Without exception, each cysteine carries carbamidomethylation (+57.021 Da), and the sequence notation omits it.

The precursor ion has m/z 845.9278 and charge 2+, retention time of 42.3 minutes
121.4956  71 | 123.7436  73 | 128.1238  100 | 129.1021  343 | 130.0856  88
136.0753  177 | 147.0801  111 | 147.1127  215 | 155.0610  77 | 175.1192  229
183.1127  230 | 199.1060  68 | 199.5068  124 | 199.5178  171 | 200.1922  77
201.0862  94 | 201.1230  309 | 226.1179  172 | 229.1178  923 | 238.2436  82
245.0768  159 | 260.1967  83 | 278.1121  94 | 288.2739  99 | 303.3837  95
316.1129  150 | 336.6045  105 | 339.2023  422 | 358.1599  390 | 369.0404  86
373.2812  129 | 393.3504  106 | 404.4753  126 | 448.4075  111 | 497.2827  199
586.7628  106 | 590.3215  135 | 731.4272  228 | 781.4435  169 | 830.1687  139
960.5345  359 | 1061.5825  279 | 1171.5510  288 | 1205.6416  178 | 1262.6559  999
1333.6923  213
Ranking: {"LDEAGGSTTQTQELLK": "99%"}
Modifications: none
Elemental formula: C70H119N19O29
Monoisotopic mass: 1689.8421 Da
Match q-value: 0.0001
Neutral mass: 1689.841 Da
Residues whose order the peaks leave open: L1-D2, G6-S7, T9-Q10, T11-E13
Fragment annotation: 147.1127: y1 | 260.1967: y2 | 373.2812: y3 | 731.4272: y6 | 960.5345: y8 | 1061.5825: y9 | 1205.6416: y11 | 1262.6559: y12 | 1333.6923: y13 | 229.1178: b2 | 358.1599: b3 | 129.1021: y1-H2O | 130.0856: y1-NH3 | 201.1230: a2 | 201.0862: int EA | 245.0768: int DE | 316.1129: int DEA

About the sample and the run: Organism: Schistosoma mansoni. The sample was digested using trypsin. Instrument used: Q Exactive HF.